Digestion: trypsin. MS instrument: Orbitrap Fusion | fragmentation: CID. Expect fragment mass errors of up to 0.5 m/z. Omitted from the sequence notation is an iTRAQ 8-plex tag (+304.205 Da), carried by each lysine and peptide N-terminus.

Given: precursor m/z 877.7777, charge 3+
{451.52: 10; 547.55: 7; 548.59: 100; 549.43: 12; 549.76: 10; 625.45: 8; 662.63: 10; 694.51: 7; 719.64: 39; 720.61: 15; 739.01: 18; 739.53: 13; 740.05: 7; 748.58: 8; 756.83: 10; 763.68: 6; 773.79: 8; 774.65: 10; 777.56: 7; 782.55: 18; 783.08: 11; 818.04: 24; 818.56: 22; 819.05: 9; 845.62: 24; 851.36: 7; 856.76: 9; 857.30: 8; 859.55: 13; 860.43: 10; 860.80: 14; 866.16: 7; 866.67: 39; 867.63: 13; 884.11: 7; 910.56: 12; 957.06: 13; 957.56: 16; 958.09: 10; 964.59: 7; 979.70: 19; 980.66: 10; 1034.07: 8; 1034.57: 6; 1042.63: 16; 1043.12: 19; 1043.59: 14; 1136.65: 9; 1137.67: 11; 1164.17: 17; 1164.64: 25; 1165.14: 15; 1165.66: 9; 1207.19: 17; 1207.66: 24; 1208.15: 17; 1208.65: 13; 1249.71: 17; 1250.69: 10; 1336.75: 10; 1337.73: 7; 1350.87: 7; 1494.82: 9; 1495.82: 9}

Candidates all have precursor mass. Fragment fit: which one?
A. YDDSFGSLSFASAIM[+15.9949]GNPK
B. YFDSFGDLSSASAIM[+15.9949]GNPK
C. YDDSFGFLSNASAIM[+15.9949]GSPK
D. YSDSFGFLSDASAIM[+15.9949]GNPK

Candidate B, YFDSFGDLSSASAIM[+15.9949]GNPK. A count of matched b and y ions gives 9 for A, 15 for B, 7 for C and 9 for D.

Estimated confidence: firm
What each peak is: y1 = 451.52, y2 = 548.59, y3 = 662.63, y4 = 719.64, y5 = 866.67, y6 = 979.70, y8 = 1137.67, y12 = 1495.82, b5 = 964.59, b7 = 1136.65, b8 = 1249.71, b8++ = 625.45, b9 = 1336.75, b11 = 1494.82, b15++ = 957.06, b17++ = 1042.63, b11-H2O++ = 739.01, b12-H2O++ = 782.55, b13-H2O++ = 818.04, y2 iso1 = 549.43, y4 iso1 = 720.61, y5 iso1 = 867.63, y6 iso1 = 980.66, b8 iso1 = 1250.69, b9 iso1 = 1337.73